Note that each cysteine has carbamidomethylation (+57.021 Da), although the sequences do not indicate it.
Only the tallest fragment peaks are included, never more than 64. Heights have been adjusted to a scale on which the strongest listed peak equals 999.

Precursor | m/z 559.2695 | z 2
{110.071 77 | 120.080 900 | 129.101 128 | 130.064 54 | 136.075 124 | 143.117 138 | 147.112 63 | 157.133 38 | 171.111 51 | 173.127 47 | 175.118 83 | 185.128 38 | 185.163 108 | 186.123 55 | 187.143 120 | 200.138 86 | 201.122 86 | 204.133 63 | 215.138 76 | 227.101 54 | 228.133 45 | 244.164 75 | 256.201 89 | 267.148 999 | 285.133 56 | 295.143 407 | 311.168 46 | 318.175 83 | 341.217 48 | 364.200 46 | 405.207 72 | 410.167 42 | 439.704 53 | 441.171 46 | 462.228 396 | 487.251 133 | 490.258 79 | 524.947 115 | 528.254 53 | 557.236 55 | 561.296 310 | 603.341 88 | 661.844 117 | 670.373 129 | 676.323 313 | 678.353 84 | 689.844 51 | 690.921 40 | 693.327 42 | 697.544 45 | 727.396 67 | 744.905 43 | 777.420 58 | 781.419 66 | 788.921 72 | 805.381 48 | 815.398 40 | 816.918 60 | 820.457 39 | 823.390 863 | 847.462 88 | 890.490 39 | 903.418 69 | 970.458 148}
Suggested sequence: not identified
Observed mass: 1116.524 Da

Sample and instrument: The sample was obtained from Homo sapiens. The proteins underwent trypsin digestion. Recorded with HCD fragmentation (instrument: Orbitrap Fusion Lumos).